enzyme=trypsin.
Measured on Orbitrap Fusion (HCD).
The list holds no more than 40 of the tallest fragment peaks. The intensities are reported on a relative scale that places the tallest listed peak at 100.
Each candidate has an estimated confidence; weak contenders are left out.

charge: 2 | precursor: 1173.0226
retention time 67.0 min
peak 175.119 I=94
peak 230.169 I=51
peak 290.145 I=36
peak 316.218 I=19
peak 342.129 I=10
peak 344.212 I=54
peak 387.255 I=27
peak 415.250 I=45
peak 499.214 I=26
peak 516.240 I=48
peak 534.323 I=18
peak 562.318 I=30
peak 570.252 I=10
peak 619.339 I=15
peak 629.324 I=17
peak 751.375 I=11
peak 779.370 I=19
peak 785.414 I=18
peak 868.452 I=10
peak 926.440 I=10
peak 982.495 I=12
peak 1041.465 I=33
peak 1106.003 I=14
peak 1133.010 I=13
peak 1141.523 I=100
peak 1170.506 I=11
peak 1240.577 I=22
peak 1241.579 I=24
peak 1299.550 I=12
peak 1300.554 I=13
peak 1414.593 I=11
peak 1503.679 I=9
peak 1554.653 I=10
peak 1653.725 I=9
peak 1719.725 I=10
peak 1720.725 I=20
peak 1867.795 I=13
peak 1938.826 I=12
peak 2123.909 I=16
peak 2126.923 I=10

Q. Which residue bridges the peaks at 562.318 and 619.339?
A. Gap of 57.021 observed, consistent with residue mass 57.021 for glycine (G).

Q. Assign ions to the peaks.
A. 175.12 = y1 +R; 290.15 = y2 +D; 516.24 = y4 +PE; 629.32 = y5 +L; 785.41 = y7 +GV; 344.21 = b1 +[TMT6plex]-N; 415.25 = b2 +A; 562.32 = b3 +F; 619.34 = b4 +G; 779.37 = b5 +C[Carbamidomethyl]; 926.44 = b6 +F; 1041.47 = b7 +D; 1170.51 = b8 +E; 1299.55 = b9 +E; 499.21 = y4-NH3; 868.45 = y8-CH4SO; 982.50 = y9-CH4SO; 1240.58 = y11-CH4SO; 1719.73 = y15-CH4SO; 316.22 = a1; 387.26 = a2; 534.32 = a3; 751.38 = a5; 342.13 = int. PED; 230.17 = tag ion; 1241.58 = y11-CH4SO 13C; 1300.55 = b9 13C; 1720.73 = y15-CH4SO 13C

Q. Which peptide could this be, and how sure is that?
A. [TMT6plex]-NAFGC[Carbamidomethyl]FDEENM[Oxidation]GVLPEDR
ID confidence: firm

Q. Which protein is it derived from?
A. Myosin regulatory light chain sqh (sqh, P40423), residues 107 to 124.